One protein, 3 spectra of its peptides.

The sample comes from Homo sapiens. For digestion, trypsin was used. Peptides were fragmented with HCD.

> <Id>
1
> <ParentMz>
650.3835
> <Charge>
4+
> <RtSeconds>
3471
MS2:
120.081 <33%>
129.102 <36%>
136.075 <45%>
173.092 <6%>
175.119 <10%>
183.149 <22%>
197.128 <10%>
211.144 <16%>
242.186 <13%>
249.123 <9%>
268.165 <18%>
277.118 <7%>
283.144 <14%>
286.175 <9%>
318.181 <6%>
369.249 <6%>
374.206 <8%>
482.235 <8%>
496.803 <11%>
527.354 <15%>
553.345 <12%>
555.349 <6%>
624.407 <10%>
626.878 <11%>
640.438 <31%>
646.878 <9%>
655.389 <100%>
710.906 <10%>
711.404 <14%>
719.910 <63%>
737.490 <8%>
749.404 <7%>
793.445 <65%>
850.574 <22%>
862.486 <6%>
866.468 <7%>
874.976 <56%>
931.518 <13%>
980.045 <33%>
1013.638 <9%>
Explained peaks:
y1	175.119
y4	482.235
y8²⁺	496.803
y9²⁺	553.345
y10²⁺	626.878
y11²⁺	655.389
y12²⁺	719.910
y13²⁺	793.445
y14²⁺	874.976
y15²⁺	931.518
y16²⁺	980.045
b2	242.186
b5	527.354
b6	640.438
b7	737.490
b7²⁺	369.249
b8	850.574
b9	1013.638
y6-NH3	749.404
y7-NH3	862.486
y11-NH3²⁺	646.878
y12-H2O²⁺	710.906
y12-NH3²⁺	711.404
y14-NH3²⁺	866.468
internal TA	173.092
internal LP-CO	183.149
internal LP	211.144
internal FE-CO	249.123
internal ITA-H2O	268.165
internal FE	277.118
internal ITA	286.175
internal GFL	318.181
internal PLY	374.206
imm F	120.081
imm Y	136.075
Sequence: LKITALPLYFEGFLLIKRSGYR (high)

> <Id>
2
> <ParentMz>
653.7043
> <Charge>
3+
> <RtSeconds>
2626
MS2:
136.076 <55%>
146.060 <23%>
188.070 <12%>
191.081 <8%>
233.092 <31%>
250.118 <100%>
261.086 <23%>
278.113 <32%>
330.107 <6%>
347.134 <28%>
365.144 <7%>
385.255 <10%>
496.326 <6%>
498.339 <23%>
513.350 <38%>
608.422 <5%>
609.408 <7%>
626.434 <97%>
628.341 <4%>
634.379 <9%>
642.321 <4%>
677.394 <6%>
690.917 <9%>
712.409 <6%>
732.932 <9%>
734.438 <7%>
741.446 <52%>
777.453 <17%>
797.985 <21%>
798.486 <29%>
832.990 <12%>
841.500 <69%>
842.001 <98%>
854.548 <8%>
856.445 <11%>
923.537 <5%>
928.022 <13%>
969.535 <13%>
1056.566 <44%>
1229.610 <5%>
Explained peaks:
y4	513.350
y5	626.434
y7	854.548
y10²⁺	634.379
y11²⁺	690.917
y12²⁺	741.446
y13²⁺	797.985
y14²⁺	841.500
b2	278.113
b3	365.144
y4-NH3	496.326
y5-NH3	609.408
y12-NH3²⁺	732.932
y14-NH3²⁺	832.990
b2-NH3	261.086
b3-H2O	347.134
a2	250.118
imm Y	136.076
y13²⁺ M+1	798.486
y14²⁺ M+1	842.001
Sequence: NYSITIRQEIDIPRIK (high)

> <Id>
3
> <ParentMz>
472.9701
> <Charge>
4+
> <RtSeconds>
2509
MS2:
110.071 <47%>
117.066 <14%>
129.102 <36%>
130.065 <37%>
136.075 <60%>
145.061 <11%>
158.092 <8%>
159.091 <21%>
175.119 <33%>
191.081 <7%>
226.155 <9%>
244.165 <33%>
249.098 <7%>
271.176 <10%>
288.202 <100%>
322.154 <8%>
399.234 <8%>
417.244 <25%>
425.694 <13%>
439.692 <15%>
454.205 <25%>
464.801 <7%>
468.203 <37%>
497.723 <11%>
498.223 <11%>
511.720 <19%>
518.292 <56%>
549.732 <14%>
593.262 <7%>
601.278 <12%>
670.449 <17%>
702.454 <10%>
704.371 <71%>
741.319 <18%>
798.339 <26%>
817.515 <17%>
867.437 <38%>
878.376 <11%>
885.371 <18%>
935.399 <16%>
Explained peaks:
y1	175.119
y2	288.202
y3	417.244
y4	518.292
y5	704.371
y6	867.437
y13³⁺	601.278
b2	145.061
b5	593.262
b7	885.371
b8²⁺	511.720
y1-NH3	158.092
y2-NH3	271.176
y3-H2O	399.234
a2	117.066
imm H	110.071
imm Y	136.075
imm W	159.091
Sequence: SGYREYEHYWTELR (high)

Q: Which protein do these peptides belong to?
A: Signal-transducing adaptor protein 1 (STAP1, Q9ULZ2).

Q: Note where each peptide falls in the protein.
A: LKITALPLYFEGFLLIKRSGYR (19-40), SGYREYEHYWTELR (37-50), NYSITIRQEIDIPRIK (210-225).

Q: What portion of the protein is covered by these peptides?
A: A total of 48 of 295 residues (16%).